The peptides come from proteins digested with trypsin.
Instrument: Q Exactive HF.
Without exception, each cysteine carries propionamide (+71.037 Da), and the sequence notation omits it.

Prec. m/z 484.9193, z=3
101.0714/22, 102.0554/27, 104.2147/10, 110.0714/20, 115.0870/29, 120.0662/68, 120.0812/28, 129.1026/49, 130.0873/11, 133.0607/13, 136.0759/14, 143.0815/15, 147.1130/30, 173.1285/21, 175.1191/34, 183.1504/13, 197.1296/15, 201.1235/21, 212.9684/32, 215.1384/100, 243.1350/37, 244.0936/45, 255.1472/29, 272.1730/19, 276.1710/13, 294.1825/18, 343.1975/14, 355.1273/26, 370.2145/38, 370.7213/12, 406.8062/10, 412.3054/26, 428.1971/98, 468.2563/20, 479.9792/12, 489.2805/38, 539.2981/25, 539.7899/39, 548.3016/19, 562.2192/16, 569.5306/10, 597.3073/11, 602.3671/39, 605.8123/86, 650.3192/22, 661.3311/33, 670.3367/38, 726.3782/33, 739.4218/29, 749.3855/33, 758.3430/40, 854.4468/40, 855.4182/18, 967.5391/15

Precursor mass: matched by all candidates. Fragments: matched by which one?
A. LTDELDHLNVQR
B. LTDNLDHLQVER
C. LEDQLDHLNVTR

Candidate C. The number of matched b and y ions is 3 for A, 3 for B and 12 for C.

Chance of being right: 99%
Fragment annotation: y1 = 175.1191, y2 = 276.1710, y4 = 489.2805, y5 = 602.3671, y6 = 739.4218, y6++ = 370.2145, y7 = 854.4468, y8 = 967.5391, y9++ = 548.3016, y10++ = 605.8123, y11++ = 670.3367, b2 = 243.1350, y9-H2O++ = 539.2981, y9-NH3++ = 539.7899, y10-NH3++ = 597.3073, y11-H2O++ = 661.3311, a2 = 215.1384, internal-VT-CO = 173.1285, internal-VT = 201.1235, internal-DQ = 244.0936, imm(Q) = 101.0714, imm(E) = 102.0554, imm(H) = 110.0714